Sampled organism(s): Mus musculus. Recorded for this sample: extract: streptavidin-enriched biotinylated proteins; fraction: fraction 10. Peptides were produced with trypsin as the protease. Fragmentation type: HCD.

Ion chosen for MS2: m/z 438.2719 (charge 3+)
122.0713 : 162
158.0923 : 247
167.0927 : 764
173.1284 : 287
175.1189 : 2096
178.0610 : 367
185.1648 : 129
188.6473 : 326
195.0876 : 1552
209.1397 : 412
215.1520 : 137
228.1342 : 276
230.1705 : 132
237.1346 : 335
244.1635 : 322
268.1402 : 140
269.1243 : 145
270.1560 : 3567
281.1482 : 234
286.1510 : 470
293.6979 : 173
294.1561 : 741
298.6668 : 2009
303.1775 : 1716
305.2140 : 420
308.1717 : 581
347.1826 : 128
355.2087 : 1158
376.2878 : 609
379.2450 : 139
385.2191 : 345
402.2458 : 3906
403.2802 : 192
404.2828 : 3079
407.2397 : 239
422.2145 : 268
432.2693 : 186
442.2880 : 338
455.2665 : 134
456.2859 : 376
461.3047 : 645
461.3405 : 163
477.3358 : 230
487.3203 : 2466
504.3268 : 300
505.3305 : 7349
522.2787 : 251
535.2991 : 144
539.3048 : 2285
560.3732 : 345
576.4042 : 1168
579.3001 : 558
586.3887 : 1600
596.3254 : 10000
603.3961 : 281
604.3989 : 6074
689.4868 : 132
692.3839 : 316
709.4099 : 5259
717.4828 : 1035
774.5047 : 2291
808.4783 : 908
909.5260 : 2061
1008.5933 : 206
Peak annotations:
  175.1189 y1
  303.1775 y2
  402.2458 y3
  539.3048 y4
  270.1560 y4^2
  596.3254 y5
  298.6668 y5^2
  709.4099 y6
  355.2087 y6^2
  808.4783 y7
  909.5260 y8
  455.2665 y8^2
  404.2828 b1
  505.3305 b2
  604.3989 b3
  717.4828 b4
  774.5047 b5
  456.2859 b6^2
  158.0923 y1-NH3
  286.1510 y2-NH3
  385.2191 y3-NH3
  522.2787 y4-NH3
  579.3001 y5-NH3
  692.3839 y6-NH3
  487.3203 b2-H2O
  586.3887 b3-H2O
  376.2878 a1
  477.3358 a2
  576.4042 a3
  689.4868 a4
  432.2693 parent-H2O^3
  167.0927 internal GH-CO
  195.0876 internal GH
  209.1397 internal HV-CO
  228.1342 internal VQ
  237.1346 internal HV
  294.1561 internal GHV
  308.1717 internal LGH
  407.2397 internal VLGH
  422.2145 internal GHVQ
  305.2140 tag ion
Candidate: (+304.21)-VTVLGHVQR (confidence 99%)
Elemental formula: C52[13C]7H102N16[15N]2O15
Calculated mass: 1311.7948 Da
Precursor error: -0.7 ppm
Share of listed intensity explained: 93%
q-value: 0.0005